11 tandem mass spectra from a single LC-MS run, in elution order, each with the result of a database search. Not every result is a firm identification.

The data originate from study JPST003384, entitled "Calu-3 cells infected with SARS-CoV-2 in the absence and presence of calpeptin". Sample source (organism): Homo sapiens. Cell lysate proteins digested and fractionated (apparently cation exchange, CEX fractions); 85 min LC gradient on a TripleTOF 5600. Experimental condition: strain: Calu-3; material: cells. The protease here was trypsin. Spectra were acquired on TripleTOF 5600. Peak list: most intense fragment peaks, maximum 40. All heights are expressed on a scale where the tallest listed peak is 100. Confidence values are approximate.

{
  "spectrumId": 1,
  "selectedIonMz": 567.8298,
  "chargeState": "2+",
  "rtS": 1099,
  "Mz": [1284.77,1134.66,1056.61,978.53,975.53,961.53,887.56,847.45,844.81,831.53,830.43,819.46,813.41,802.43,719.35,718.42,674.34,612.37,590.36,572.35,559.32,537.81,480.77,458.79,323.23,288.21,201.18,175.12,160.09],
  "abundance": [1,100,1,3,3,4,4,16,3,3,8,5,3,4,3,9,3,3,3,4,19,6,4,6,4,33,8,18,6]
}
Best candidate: (itraq8)-REGAEIR
How sure: 0.60
Precursor neutral mass: 1133.645 Da
Peak labels: 1134.66 [precursor], 288.21 [y2], 559.32 [precursor-NH3++], 175.12 [y1], 847.45 [b5], 718.42 [b4], 830.43 [b5-NH3], 480.77 [b6++], 572.35 [b2-H2O], 590.36 [b2], 674.34 [y6]

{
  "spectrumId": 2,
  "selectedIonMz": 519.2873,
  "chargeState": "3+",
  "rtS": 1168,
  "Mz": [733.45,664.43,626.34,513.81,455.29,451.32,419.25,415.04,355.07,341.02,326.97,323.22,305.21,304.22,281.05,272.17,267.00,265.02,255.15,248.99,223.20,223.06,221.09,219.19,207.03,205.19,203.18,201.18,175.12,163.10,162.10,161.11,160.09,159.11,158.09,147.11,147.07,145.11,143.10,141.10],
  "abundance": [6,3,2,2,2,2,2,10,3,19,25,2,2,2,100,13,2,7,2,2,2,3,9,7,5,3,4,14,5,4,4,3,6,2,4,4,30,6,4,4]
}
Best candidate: (itraq8)-SSK(itraq8)DEEPR
How sure: 0.60
Precursor neutral mass: 1554.840 Da
Peak labels: 272.17 [y2], 175.12 [y1], 255.15 [y2-NH3], 513.81 [b4++]

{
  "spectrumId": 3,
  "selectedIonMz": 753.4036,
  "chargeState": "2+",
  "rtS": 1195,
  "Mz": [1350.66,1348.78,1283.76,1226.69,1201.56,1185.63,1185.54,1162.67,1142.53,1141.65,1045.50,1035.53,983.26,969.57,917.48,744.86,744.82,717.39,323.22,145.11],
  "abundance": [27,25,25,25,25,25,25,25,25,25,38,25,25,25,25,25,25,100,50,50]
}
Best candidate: unassigned
Precursor neutral mass: 1504.793 Da

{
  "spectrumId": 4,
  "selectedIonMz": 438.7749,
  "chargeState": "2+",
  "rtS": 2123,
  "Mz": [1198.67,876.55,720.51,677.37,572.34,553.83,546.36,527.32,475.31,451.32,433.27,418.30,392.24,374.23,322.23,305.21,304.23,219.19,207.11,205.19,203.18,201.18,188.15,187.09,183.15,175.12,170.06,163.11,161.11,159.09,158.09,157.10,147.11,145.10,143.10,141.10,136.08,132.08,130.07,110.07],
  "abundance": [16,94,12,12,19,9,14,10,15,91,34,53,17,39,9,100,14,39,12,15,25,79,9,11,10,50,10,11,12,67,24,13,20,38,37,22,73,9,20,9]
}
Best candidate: unknown
Precursor neutral mass: 875.535 Da

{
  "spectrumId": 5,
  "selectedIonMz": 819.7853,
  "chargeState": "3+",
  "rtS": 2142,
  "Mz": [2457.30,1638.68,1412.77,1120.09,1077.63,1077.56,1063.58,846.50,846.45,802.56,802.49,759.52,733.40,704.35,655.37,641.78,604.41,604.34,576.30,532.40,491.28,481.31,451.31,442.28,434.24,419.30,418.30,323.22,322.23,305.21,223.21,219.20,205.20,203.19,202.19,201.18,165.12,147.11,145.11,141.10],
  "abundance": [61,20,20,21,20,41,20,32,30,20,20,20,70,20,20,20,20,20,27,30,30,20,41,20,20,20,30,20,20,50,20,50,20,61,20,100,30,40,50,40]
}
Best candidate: not identified
Precursor neutral mass: 2456.334 Da

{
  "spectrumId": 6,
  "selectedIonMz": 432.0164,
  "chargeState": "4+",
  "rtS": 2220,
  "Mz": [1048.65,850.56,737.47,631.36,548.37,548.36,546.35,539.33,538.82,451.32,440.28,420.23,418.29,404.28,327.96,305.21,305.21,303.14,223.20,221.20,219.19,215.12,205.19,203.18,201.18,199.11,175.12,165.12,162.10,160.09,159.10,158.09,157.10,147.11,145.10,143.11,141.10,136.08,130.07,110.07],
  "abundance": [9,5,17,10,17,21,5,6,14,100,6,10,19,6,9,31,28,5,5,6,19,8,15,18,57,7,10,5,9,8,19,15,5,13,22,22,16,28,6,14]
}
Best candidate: (itraq8)-LYRLPETPK(itraq8)
How sure: 0.85
Matched intensity: 36%; Precursor neutral mass: 1724.036 Da
Peak labels: 451.32 [y1], 305.21 [cleaved tag], 136.08 [Y immonium], 418.29 [b1], 737.47 [b3], 548.37 [y2], 538.82 [b6++], 850.56 [b4]

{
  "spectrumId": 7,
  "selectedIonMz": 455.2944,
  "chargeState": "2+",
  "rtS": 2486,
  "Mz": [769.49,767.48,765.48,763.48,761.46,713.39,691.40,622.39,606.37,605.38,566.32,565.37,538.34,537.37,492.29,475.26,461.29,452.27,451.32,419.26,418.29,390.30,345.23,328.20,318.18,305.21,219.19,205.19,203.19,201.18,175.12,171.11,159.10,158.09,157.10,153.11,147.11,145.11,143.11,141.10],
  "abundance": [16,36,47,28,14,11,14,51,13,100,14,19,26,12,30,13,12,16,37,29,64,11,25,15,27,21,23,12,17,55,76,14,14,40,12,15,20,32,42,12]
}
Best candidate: unidentified
Precursor neutral mass: 908.574 Da

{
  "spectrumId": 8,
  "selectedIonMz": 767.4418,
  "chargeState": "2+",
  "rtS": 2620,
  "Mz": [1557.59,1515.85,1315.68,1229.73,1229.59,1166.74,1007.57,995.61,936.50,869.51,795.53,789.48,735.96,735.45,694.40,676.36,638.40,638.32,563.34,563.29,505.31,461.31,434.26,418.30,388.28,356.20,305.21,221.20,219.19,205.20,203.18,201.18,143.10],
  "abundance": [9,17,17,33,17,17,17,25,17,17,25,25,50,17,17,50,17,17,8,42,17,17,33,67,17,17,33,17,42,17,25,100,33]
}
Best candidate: unassigned
Precursor neutral mass: 1532.869 Da

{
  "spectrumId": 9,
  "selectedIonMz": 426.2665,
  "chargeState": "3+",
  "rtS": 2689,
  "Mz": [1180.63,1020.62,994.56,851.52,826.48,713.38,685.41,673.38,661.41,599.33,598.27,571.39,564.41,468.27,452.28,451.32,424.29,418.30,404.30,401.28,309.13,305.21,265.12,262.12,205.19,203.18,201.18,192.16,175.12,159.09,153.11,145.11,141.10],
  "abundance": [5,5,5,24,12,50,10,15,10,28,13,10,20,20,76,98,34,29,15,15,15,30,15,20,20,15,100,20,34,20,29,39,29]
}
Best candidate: no reliable match
Precursor neutral mass: 1275.778 Da

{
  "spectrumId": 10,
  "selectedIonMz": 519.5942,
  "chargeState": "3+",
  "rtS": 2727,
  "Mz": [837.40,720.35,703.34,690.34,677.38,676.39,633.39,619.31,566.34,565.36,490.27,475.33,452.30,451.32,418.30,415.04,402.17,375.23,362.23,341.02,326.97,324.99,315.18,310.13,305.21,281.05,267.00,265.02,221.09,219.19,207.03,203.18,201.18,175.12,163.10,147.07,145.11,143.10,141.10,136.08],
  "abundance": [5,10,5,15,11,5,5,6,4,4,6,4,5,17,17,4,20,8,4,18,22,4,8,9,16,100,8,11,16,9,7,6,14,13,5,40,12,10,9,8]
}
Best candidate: (itraq8)-WNDFAEDSLR
How sure: 0.75
Precursor neutral mass: 1555.761 Da
Peak labels: 305.21 [cleaved tag], 690.34 [y6], 175.12 [y1], 720.35 [b3], 375.23 [y3], 619.31 [y5], 703.34 [b3-NH3], 837.40 [y7]

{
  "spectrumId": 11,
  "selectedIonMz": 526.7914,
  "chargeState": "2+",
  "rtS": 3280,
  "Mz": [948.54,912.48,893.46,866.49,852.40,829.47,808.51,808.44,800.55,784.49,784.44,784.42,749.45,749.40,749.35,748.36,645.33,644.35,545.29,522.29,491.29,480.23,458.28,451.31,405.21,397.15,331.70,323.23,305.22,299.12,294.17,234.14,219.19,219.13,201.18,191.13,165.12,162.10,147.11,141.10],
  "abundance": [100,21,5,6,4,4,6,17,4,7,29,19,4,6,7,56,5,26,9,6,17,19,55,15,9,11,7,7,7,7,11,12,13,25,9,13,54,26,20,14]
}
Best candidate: no confident match
Precursor neutral mass: 1051.568 Da